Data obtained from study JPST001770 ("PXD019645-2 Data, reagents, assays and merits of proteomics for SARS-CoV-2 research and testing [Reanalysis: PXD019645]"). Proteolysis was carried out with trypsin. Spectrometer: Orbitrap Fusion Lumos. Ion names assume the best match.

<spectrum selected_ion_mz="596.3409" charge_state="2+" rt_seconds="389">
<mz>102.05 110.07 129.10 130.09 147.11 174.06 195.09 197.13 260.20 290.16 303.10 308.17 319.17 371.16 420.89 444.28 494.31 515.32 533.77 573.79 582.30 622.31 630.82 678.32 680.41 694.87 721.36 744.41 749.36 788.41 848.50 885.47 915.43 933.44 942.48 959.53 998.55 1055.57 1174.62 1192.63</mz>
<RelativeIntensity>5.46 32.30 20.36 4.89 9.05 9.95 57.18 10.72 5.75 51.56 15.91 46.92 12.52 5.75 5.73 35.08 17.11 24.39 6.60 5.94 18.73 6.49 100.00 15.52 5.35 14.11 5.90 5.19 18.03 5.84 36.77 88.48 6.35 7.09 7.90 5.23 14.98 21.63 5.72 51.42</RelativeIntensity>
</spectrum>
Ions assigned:
immonium E: 102.05
immonium H: 110.07
y1-H2O+: 129.10
y1-NH3+: 130.09
y1+: 147.11
b2-H2O+: 197.13
y4+: 494.31
y6+: 680.41
y8+: 848.50
y9-H2O+: 959.53
Ranking:
1. LTEPASVPIHK, probability 90%
Elemental formula: C54H90N14O16
Theoretical neutral mass: 1190.6659 Da
Precursor mass error: +1.1 ppm
Intensity explained: 18%
Backbone bonds with an ion: 4 of 10
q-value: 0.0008
Observed mass: 1190.667 Da
Residues whose order the peaks leave open: L1-E3, P4-A5, S6-V7, P8-H10